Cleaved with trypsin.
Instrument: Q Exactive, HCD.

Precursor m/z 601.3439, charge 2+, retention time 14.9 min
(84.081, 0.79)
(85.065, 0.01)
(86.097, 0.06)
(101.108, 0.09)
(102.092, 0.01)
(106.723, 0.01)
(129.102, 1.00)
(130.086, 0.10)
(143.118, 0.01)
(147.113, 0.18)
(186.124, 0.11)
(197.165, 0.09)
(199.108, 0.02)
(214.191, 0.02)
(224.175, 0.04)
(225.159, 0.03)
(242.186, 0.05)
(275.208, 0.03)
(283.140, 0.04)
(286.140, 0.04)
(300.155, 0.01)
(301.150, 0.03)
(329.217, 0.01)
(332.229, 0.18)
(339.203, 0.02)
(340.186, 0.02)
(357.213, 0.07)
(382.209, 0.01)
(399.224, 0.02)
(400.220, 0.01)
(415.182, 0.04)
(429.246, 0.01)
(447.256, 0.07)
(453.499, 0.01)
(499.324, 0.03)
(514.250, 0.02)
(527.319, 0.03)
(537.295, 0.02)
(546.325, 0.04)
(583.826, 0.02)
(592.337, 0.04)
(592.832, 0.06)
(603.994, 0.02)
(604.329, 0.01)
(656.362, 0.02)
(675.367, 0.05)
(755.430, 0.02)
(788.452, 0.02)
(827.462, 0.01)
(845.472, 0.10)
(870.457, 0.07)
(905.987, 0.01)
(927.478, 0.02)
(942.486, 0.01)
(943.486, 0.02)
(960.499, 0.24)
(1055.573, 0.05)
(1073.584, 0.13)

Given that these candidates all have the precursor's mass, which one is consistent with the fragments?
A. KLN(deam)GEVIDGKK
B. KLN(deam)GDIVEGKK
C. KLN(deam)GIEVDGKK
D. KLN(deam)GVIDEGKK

Result: C, KLN(deam)GIEVDGKK.

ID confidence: 0.99
Peak identities: 147.113 (y1) | 275.208 (y2) | 332.229 (y3) | 447.256 (y4) | 546.325 (y5) | 675.367 (y6) | 788.452 (y7) | 845.472 (y8) | 960.499 (y9) | 1073.584 (y10) | 537.295 (y10++) | 242.186 (b2) | 357.213 (b3) | 527.319 (b5) | 656.362 (b6) | 755.430 (b7) | 870.457 (b8) | 927.478 (b9) | 1055.573 (b10) | 129.102 (y1-H2O) | 130.086 (y1-NH3) | 429.246 (y4-H2O) | 827.462 (y8-H2O) | 942.486 (y9-H2O) | 224.175 (b2-H2O) | 225.159 (b2-NH3) | 339.203 (b3-H2O) | 340.186 (b3-NH3) | 101.108 (a1) | 214.191 (a2) | 329.217 (a3) | 499.324 (a5) | 592.337 (p-H2O++) | 592.832 (p-NH3++) | 186.124 (int. GK) | 286.140 (int. LN(deam)G) | 300.155 (int. GIE) | 301.150 (int. DGK) | 399.224 (int. LN(deam)GI) | 400.220 (int. VDGK) | 415.182 (int. N(deam)GIE) | 84.081 (imm. K-NH3) | 86.097 (imm. L/I)